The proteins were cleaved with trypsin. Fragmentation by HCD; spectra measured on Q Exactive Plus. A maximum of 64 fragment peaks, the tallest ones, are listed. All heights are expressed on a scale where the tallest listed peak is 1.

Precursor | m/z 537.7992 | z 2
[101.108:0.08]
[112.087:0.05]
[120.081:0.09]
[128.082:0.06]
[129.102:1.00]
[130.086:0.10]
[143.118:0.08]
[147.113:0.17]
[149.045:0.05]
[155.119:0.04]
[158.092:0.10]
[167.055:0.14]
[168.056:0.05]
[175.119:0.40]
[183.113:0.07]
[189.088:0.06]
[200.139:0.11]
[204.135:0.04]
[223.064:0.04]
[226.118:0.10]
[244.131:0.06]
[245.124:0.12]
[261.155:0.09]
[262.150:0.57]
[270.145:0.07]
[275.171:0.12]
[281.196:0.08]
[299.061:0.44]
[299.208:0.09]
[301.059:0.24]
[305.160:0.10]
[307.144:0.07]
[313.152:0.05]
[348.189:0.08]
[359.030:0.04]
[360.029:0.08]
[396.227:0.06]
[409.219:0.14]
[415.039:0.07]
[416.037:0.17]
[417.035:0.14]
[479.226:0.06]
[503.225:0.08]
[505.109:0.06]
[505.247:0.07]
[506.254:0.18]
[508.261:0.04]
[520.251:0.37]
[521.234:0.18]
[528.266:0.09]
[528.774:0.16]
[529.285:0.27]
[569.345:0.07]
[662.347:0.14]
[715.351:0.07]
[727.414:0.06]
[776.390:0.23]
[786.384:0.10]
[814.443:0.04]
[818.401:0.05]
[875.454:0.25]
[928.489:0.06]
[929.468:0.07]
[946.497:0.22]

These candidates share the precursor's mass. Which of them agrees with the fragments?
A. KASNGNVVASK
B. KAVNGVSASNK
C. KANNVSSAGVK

Candidate B, KAVNGVSASNK. Matched fragment ions of the b and y series: 5 for A, 14 for B and 5 for C.

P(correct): 99%
Identified fragments:
m/z 101.108: a1
m/z 129.102: y1-H2O
m/z 130.086: y1-NH3
m/z 147.113: y1
m/z 183.113: b2-NH3
m/z 200.139: b2
m/z 244.131: y2-NH3
m/z 261.155: y2
m/z 281.196: b3-H2O
m/z 299.208: b3
m/z 348.189: y3
m/z 396.227: b4-NH3
m/z 506.254: y5
m/z 529.285: precursor-NH3++
m/z 569.345: b6
m/z 662.347: y7
m/z 727.414: b8
m/z 776.390: y8
m/z 814.443: b9
m/z 875.454: y9
m/z 928.489: b10
m/z 929.468: y10-NH3
m/z 946.497: y10